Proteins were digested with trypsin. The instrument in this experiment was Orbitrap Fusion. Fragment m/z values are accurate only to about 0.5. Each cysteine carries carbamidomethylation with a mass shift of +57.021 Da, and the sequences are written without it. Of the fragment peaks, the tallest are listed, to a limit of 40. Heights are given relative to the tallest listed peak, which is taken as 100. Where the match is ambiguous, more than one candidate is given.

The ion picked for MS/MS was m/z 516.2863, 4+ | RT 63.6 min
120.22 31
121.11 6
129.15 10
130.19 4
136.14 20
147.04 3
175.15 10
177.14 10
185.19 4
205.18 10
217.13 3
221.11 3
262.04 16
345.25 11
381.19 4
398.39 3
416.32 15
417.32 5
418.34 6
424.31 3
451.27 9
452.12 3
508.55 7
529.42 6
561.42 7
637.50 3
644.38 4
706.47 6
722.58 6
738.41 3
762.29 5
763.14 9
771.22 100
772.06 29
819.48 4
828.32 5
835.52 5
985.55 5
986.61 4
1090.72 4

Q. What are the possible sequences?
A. FGGFIPGIRPGKPTADYLR [99%]

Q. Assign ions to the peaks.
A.
120.22: F immonium
136.14: Y immonium
175.15: y1
177.14: a2
205.18: b2
262.04: b3
381.19: a4
418.34: y7^2
451.27: y3
452.12: y3 M+1
722.58: y13^2
738.41: y6
771.22: y14^2
835.52: y7

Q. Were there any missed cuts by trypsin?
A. There are none.